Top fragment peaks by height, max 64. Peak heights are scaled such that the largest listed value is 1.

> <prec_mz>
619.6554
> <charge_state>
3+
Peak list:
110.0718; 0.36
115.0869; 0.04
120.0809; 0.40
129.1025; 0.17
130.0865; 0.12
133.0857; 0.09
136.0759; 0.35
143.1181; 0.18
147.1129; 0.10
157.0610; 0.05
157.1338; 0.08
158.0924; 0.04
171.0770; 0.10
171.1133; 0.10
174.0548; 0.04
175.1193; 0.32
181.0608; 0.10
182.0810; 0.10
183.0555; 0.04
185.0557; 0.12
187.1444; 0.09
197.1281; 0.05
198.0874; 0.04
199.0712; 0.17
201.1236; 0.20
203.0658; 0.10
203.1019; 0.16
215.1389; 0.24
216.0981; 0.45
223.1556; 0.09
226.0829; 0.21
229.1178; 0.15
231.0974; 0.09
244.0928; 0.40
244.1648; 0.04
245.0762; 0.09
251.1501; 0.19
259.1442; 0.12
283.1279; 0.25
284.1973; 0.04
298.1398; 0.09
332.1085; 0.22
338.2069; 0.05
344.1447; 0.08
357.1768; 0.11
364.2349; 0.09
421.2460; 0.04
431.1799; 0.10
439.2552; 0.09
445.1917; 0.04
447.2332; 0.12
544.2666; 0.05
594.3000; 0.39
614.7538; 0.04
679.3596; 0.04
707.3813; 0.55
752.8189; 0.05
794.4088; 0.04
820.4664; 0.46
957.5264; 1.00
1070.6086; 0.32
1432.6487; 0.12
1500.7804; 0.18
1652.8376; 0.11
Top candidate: NELSDEVIHLLFSANR
Reliability: secure, 99%
Alternatives: none found
Modifications: none | Formula: C81H129N23O27 | Error: +0.8 ppm | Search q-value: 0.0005 | Precursor neutral mass: 1855.944 Da
Assignments:
immonium H 110.0718
immonium F 120.0809
y1-NH3 158.0924
y1 175.1193
SD-H2O internal 185.0557
LS internal 201.1236
SD internal 203.0658
a2 216.0981
IH-CO internal 223.1556
b2-H2O 226.0829
EV internal 229.1178
b2 244.0928
DE internal 245.0762
IH internal 251.1501
SDE internal 332.1085
DEV internal 344.1447
b3 357.1768
IHL internal 364.2349
SDEV internal 431.1799
ELSD internal 445.1917
y4 447.2332
y5 594.3000
y6 707.3813
y7 820.4664
y8 957.5264
y9 1070.6086
y13 1500.7804

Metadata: Species listed for the study: Spodoptera frugiperda and Trichoplusia ni. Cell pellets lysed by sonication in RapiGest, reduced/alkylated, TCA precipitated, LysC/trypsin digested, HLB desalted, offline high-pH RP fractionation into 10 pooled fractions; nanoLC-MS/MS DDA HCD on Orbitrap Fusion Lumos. Conditions of this sample: strain: Sf21; material: cells; extract: tryptic peptides, high pH reversed-phase prefractionated; method: MaxQuant Andromeda peak list, HCD FTMS. For digestion, trypsin was used. Fragment m/z values are singly charged equivalents where a charge could be assigned, and as recorded otherwise.